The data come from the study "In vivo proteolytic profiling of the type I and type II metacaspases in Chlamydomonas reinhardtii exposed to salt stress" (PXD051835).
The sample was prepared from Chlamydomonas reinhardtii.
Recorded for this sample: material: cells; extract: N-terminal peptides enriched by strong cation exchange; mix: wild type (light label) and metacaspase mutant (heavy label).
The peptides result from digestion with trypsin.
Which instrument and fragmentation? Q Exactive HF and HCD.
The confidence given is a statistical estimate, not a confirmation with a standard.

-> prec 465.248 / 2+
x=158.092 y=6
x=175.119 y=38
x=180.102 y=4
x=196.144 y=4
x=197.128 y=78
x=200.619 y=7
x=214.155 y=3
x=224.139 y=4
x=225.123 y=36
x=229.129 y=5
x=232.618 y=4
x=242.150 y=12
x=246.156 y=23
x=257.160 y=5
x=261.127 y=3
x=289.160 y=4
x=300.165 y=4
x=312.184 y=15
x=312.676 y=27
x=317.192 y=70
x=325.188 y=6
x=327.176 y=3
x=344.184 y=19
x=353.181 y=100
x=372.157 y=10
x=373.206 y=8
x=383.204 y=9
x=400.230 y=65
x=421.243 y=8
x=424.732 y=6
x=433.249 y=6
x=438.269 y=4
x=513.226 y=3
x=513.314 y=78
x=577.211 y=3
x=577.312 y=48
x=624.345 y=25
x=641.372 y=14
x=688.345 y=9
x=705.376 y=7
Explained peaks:
175.12 → y1 +R
246.16 → y2 +A
317.19 → y3 +A
232.62 → y4^2 +M[+15.9949]
577.31 → y5 +L
289.16 → y5^2
705.38 → y6 +Q
225.12 → b2 +[-17.0265]-QL
353.18 → b3 +Q
158.09 → y1-17
229.13 → y2-17
300.17 → y3-17
400.23 → y4-64
200.62 → y4-64^2
513.31 → y5-64
257.16 → y5-64^2
641.37 → y6-64
688.35 → y6-17
197.13 → a2
325.19 → a3
433.25 → precursor-64^2
214.16 → LQ-28 internal
242.15 → LQ internal
261.13 → LM[+15.9949] internal
Top candidate: [-17.0265]-QLQLM[+15.9949]AAR [99%]
Theoretical neutral mass: 928.4800 Da
Backbone bonds with an ion: 6 of 7
Protein match: Low-CO2 inducible protein LCIC (LciC, Q75NZ1)
Protein positions: 342-349
Protein's organism: Chlamydomonas reinhardtii